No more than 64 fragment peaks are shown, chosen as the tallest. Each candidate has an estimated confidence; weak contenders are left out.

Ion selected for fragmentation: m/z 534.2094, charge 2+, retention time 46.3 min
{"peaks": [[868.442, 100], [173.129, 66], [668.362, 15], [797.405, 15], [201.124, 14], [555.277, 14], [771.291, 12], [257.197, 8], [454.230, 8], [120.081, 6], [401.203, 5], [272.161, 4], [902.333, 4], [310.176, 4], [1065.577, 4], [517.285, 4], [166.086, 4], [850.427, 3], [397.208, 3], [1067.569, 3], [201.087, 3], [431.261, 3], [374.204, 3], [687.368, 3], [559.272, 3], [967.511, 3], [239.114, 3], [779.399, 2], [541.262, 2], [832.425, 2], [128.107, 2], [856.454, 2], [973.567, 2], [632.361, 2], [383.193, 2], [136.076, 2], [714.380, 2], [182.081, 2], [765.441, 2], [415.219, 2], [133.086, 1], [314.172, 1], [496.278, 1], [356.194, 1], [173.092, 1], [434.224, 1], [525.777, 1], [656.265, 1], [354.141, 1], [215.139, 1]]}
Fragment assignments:
y1 +F: 166.086
b2 +TH: 239.114
b3 +D: 354.141
b6 +SNT: 656.265
b7 +D: 771.291
b8 +M: 902.333
immonium F: 120.081
Sequences that fit:
* THDSNTDMF | 90%
Mods: none
Chemical formula: C43H62N12O18S
Precursor error: +1.6 ppm
Intensity explained: 9%
Backbone bonds with an ion: 5 of 8
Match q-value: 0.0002
Observed mass: 1066.404 Da
Stretches of unproven order: T1-H2, S4-T6
Probably mixed in: TVAEITGSKY, 2+, precursor 534.78. Ions: y1 182.081, b2 201.124, b3 272.161, y2 310.176, y3 397.208, b4 401.203, y4 454.230, y5 555.277, y6 668.362, y7 797.405, y8 868.442, y9 967.511

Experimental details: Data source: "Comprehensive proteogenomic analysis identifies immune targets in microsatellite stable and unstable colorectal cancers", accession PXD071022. The sample is from Homo sapiens. Experimental condition: material: primary tumor tissue (colon); clinical group: colorectal adenocarcinoma; extract: HLA class I peptides (W6/32 immunoprecipitation). Digestion: none; peptides measured without protease treatment. Mass spectrometer used: Orbitrap Ascend.